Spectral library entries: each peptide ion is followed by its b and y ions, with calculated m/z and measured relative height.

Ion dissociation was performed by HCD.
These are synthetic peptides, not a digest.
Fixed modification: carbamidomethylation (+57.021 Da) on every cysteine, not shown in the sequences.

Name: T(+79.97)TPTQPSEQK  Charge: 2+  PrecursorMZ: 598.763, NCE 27
mass=457.733;height=100 <y8^2+>
mass=914.458;height=48 <y8>
mass=588.299;height=30 <y5>
mass=508.256;height=13 <y9^2+>
mass=817.405;height=11 <y7>
mass=1015.505;height=11 <y9>
mass=275.171;height=5 <y2>
mass=716.357;height=5 <y6>
mass=147.113;height=2 <y1>
mass=283.069;height=2 <b2>

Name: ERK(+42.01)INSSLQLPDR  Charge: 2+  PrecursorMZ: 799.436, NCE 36
mass=175.119;height=100 <y1>
mass=734.915;height=98 <y12^2+>
mass=387.199;height=71 <y3>
mass=1029.532;height=67 <y9>
mass=1423.754;height=60 <b12>
mass=1312.722;height=52 <y11>
mass=1142.616;height=42 <y10>
mass=500.283;height=19 <y4>
mass=1211.674;height=17 <b10>
mass=286.151;height=16 <b2>
mass=741.425;height=15 <y6>
mass=970.532;height=13 <b8>
mass=1098.590;height=12 <b9>

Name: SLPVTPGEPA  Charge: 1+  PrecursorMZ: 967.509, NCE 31
mass=470.225;height=100 <y5>
mass=298.176;height=62 <b3>
mass=187.108;height=50 <y2>
mass=571.272;height=27 <y6>
mass=498.292;height=10 <b5>
mass=767.393;height=10 <y8>
mass=781.409;height=9 <b8>
mass=201.123;height=6 <b2>
mass=397.245;height=5 <b4>

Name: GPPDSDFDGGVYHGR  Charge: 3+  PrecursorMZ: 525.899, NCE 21
mass=711.308;height=100 <y13^2+>
mass=155.081;height=18 <b2>
mass=662.781;height=6 <y12^2+>
mass=605.268;height=4 <y11^2+>
mass=373.191;height=2 <y7^2+>
mass=532.263;height=2 <y4>
mass=252.134;height=1 <b3>
mass=504.238;height=1 <y9^2+>
mass=561.752;height=1 <y10^2+>

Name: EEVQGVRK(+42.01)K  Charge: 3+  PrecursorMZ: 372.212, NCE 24
mass=315.208;height=100 <y5^2+>
mass=428.772;height=80 <y7^2+>
mass=379.238;height=59 <y6^2+>
mass=629.409;height=18 <y5>
mass=493.293;height=9 <y8^2+>
mass=286.698;height=3 <y4^2+>
mass=473.319;height=3 <y3>
mass=757.468;height=3 <y6>
mass=147.113;height=2 <y1>
mass=237.163;height=2 <y3^2+>
mass=259.092;height=2 <b2>
mass=317.218;height=1 <y2>
mass=572.388;height=1 <y4>

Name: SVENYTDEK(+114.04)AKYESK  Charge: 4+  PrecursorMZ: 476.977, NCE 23
mass=606.299;height=100 <y9^2+>
mass=656.823;height=59 <y10^2+>
mass=573.600;height=25 <y13^3+>
mass=187.108;height=24 <b2>
mass=738.354;height=18 <y11^2+>
mass=548.785;height=15 <y8^2+>
mass=430.193;height=13 <b4>
mass=593.257;height=13 <b5>
mass=234.145;height=9 <y2>
mass=438.217;height=7 <y10^3+>
mass=492.572;height=7 <y11^3+>
mass=484.264;height=6 <y7^2+>
mass=606.623;height=6 <y14^3+>
mass=795.376;height=6 <y12^2+>
mass=316.150;height=3 <b3>
mass=404.535;height=3 <y9^3+>
mass=526.251;height=3 <y4>
mass=530.586;height=3 <y12^3+>
mass=363.195;height=2 <y6^2+>
mass=859.897;height=2 <y13^2+>
mass=147.113;height=1 <y1>
mass=366.193;height=1 <y8^3+>
mass=725.383;height=1 <y6>

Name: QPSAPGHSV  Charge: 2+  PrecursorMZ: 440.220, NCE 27
mass=496.251;height=100 <y5>
mass=654.321;height=17 <y7>
mass=248.629;height=14 <y5^2+>
mass=381.680;height=10 <b8^2+>
mass=205.118;height=8 <y2>
mass=342.177;height=8 <y3>
mass=399.199;height=6 <y4>
mass=567.289;height=6 <y6>
mass=376.190;height=4 <y8^2+>
mass=338.164;height=2 <b7^2+>
mass=284.148;height=1 <y6^2+>
mass=327.664;height=1 <y7^2+>

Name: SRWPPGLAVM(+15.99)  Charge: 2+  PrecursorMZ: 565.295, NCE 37
mass=166.053;height=100 <y1>
mass=865.468;height=56 <b8>
mass=265.122;height=31 <y2>
mass=794.431;height=26 <b7>
mass=681.347;height=18 <b6>
mass=244.140;height=13 <b2>
mass=964.536;height=12 <b9>
mass=430.220;height=11 <b3>
mass=397.719;height=8 <b7^2+>
mass=603.317;height=4 <y6>
mass=336.159;height=3 <y3>
mass=433.238;height=3 <b8^2+>
mass=527.273;height=3 <b4>
mass=700.370;height=3 <y7>
mass=624.325;height=2 <b5>

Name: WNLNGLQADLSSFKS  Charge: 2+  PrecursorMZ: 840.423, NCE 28
mass=301.130;height=100 <b2>
mass=1266.632;height=56 <y12>
mass=982.484;height=43 <y9>
mass=854.425;height=42 <y8>
mass=1152.589;height=42 <y11>
mass=1379.717;height=33 <y13>
mass=555.277;height=30 <y5>
mass=414.214;height=26 <b3>
mass=234.145;height=24 <y2>
mass=468.245;height=20 <y4>
mass=668.361;height=20 <y6>
mass=783.388;height=20 <y7>
mass=690.362;height=15 <y13^2+>
mass=1095.568;height=15 <y10>
mass=381.213;height=11 <y3>
mass=528.257;height=8 <b4>
mass=1493.759;height=7 <y14>

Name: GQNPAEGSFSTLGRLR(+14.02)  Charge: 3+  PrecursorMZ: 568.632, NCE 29
mass=702.883;height=100 <y13^2+>
mass=759.905;height=54 <y14^2+>
mass=186.087;height=20 <b2>
mass=554.317;height=19 <y10^2+>
mass=654.357;height=15 <y12^2+>
mass=618.838;height=14 <y11^2+>
mass=300.130;height=5 <b3>
mass=525.806;height=3 <y9^2+>
mass=189.135;height=2 <y1>
mass=482.290;height=2 <y8^2+>

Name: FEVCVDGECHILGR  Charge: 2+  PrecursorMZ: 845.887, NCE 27
mass=707.832;height=100 <y12^2+>
mass=1056.489;height=86 <y9>
mass=277.118;height=63 <b2>
mass=941.462;height=60 <y8>
mass=658.298;height=54 <y11^2+>
mass=1315.588;height=39 <y11>
mass=232.140;height=38 <y2>
mass=345.224;height=38 <y3>
mass=1155.557;height=37 <y10>
mass=755.398;height=22 <y6>
mass=376.187;height=21 <b3>
mass=536.217;height=21 <b4>
mass=1414.657;height=15 <y12>
mass=772.353;height=14 <y13^2+>
mass=1459.634;height=14 <b12>
mass=750.313;height=13 <b6>
mass=1346.550;height=13 <b11>
mass=595.367;height=12 <y5>
mass=458.309;height=10 <y4>
mass=635.286;height=9 <b5>
mass=1233.466;height=8 <b10>
mass=578.282;height=5 <y10^2+>
mass=175.119;height=4 <y1>
mass=884.441;height=4 <y7>
mass=471.235;height=3 <y8^2+>

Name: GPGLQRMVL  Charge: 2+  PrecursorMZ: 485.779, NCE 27
mass=816.476;height=100 <y7>
mass=646.370;height=88 <y5>
mass=420.231;height=82 <b8^2+>
mass=457.268;height=60 <y8^2+>
mass=740.387;height=40 <b7>
mass=839.456;height=35 <b8>
mass=132.102;height=31 <y1>
mass=370.697;height=30 <b7^2+>
mass=155.081;height=28 <b2>
mass=212.103;height=27 <b3>
mass=518.312;height=23 <y4>
mass=759.455;height=22 <y6>
mass=231.170;height=20 <y2>
mass=325.187;height=14 <b4>
mass=609.347;height=12 <b6>
mass=453.246;height=4 <b5>
mass=305.177;height=3 <b6^2+>